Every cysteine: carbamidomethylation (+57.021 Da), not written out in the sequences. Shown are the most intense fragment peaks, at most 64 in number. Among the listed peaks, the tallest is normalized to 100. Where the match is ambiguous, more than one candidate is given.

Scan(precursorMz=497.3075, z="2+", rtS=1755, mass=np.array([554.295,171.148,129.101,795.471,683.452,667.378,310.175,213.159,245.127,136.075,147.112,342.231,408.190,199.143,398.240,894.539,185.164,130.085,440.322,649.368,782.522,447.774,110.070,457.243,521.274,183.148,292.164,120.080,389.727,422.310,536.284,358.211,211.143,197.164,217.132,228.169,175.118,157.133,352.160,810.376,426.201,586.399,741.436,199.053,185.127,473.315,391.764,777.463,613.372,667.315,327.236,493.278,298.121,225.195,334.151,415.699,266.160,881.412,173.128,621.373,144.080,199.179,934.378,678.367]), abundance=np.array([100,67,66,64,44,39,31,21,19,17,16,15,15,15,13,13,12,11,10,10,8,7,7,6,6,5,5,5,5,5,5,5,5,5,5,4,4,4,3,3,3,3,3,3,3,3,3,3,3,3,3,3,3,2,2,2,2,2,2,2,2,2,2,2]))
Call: VVKLPFYK
Match confidence: very strong, 99%
Mods: none | Chemical formula: C51H80N10O10 | Error: -5.5 ppm | Bond coverage: 7 of 7 | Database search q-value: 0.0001 | Protein's organism: Flavobacterium johnsoniae | Precursor neutral mass: 992.600 Da | Stretches of unproven order: none
Annotated peaks: 554.295 y4 | 171.148 a2 | 129.101 y1-H2O | 795.471 y6 | 667.378 y5 | 310.175 y2 | 245.127 internal-PF | 136.075 immonium Y | 147.112 y1 | 408.190 internal-PFY | 199.143 b2 | 398.240 y6²⁺ | 894.539 y7 | 130.085 y1-NH3 | 440.322 b4 | 447.774 y7²⁺ | 457.243 y3 | 521.274 internal-LPFY | 183.148 internal-LP-CO | 292.164 y2-H2O | 120.080 immonium F | 389.727 y6-NH3²⁺ | 422.310 b4-H2O | 536.284 y4-H2O | 358.211 internal-LPF | 211.143 internal-LP | 217.132 internal-PF-CO | 228.169 internal-VK | 327.236 b3

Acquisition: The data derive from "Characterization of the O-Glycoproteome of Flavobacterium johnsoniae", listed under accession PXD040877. Species: Flavobacterium johnsoniae UW101. Conditions of this sample: strain: UW101; material: soluble fraction; extract: SDS-PAGE gel bands, trypsin digest. Enzymatic digestion was performed using trypsin. Instrument for these spectra: Orbitrap Fusion Lumos.